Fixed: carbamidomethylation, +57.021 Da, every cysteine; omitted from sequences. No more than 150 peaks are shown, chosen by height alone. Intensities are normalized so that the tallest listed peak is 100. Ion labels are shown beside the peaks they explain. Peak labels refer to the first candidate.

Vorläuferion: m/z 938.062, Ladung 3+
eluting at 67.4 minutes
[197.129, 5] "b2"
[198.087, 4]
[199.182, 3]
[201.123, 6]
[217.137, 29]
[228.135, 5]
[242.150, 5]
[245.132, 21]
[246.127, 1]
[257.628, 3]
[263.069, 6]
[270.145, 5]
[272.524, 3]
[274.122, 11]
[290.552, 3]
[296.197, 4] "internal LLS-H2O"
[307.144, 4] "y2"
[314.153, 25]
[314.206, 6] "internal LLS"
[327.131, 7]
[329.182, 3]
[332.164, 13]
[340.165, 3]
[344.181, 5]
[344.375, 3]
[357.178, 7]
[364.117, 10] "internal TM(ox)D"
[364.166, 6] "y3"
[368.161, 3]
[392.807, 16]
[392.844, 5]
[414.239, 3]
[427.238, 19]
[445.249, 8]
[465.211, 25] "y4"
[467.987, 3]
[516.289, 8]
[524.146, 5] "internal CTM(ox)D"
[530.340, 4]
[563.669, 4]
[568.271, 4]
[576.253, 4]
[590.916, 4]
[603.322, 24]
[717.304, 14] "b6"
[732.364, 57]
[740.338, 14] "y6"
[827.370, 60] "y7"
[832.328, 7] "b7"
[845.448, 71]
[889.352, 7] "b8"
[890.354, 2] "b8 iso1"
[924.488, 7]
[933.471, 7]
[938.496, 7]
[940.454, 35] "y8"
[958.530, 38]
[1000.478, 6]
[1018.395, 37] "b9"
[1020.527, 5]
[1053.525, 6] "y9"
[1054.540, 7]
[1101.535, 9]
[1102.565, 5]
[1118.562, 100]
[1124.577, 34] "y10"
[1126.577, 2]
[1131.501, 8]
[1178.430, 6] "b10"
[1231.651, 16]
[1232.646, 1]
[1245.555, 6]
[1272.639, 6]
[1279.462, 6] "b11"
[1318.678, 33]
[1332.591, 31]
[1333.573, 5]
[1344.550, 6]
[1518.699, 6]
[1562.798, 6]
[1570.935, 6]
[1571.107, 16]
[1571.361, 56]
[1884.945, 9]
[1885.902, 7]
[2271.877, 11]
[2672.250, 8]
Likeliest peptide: VPSCCLN(deam)GECTM(ox)DFALLSFQTGCK (98%)
Modifications: deamidation on N7 and oxidation on M12; Elemental formula: C116H182N30O41S5; Calculated mass: 2811.1682 Da; Matched intensity: 26%; Cleavages seen: 15 of 23; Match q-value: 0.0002; Protein: Tetraspanin (A0A3Q0KGQ8); Position in protein: 135-158; Precursor neutral mass: 2811.164 Da; Residues the ladder does not order: V1-P2, S3-L6, M12-F14, F19-Q20, C23-K24

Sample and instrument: The sample analysed here came from Schistosoma mansoni. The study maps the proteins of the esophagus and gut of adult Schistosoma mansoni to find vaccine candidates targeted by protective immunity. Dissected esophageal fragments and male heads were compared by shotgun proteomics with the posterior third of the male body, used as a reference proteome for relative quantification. Sample conditions: material: esophageal fragment; time: adult, 45 days after mouse infection. Proteolysis: trypsin.